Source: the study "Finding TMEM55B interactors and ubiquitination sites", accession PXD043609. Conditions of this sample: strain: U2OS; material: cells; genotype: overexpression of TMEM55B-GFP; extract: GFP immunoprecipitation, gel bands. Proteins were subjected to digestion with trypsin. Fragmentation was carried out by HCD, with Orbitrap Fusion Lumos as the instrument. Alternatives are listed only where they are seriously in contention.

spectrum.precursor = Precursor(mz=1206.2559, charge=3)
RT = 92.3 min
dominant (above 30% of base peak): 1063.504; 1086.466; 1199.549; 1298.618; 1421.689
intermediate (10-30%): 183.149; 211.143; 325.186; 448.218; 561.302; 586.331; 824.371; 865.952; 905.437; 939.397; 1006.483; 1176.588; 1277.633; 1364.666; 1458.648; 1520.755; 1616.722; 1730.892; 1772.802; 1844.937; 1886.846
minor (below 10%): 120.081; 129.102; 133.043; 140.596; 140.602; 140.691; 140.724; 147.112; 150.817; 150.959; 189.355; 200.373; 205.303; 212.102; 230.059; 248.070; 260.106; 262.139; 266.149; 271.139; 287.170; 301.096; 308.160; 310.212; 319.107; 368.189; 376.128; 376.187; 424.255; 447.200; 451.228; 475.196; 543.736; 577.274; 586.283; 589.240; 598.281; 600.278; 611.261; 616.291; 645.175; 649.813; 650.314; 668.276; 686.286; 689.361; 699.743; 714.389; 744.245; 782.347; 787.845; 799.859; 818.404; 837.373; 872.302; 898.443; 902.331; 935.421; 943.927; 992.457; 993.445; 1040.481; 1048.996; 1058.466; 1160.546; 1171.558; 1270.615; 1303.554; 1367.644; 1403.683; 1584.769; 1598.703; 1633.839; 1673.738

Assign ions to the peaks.
y13: 1421.689
b12: 1298.618
y9: 1063.504
b11: 1199.549
b10: 1086.466
y3: 448.218
y16: 1730.892
y14: 1520.755
b9: 939.397
y10: 1176.588
b18: 1886.846
b17: 1772.802
y4: 561.302
y16^2+: 865.952
b8: 824.371
y11: 1277.633
y12: 1364.666
y8: 1006.483
b13: 1458.648
y7: 905.437
internal-PL-CO: 183.149
internal-NPL: 325.186
b15: 1616.722
y17: 1844.937
internal-PL: 211.143
y2: 262.139
b11^2+: 600.278
b16: 1673.738
b16^2+: 837.373
b20-NH3^2+: 1040.481
y6: 818.404
b19^2+: 992.457
b10^2+: 543.736
b15-H2O: 1598.703
y5: 689.361
internal-C(cam)SAG: 376.128
b15-H2O^2+: 799.859
y13-H2O: 1403.683
internal-C(cam)SA-H2O: 301.096
b5: 611.261
b12^2+ isotope: 650.314
imm(C(cam)): 133.043
a10: 1058.466
internal-VNPL: 424.255
a11: 1171.558
internal-GVN: 271.139
y15: 1633.839
internal-NP: 212.102
internal-VC(cam): 260.106
internal-PLV: 310.212
b4: 451.228
b12^2+: 649.813
b18^2+: 943.927
a12: 1270.615
b20^2+: 1048.996
internal-C(cam)S: 248.070
imm(F): 120.081
b18-NH3^2+: 935.421
y1-H2O: 129.102
internal-C(cam)S-H2O: 230.059
internal-GVNP: 368.189
b6: 668.276
y1: 147.112
internal-C(cam)SA: 319.107
internal-DFL: 376.187

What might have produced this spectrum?
ALEHC(cam)GGVDFLVC(cam)SAGVNPLVGSTLGTSEQIWDK [99%]

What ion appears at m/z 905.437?
Assignment for m/z 905.437: y7, i.e. the last 7 residues (SEQIWDK), charge 1+.

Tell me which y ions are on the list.
y1, y2, y3, y4, y5, y6, y7, y8, y9, y10, y11, y12, y13, y14, y15, y16 and y17.

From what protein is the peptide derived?
Dehydrogenase/reductase SDR family member 2, mitochondrial (DHRS2, Q13268), residues 107 to 140.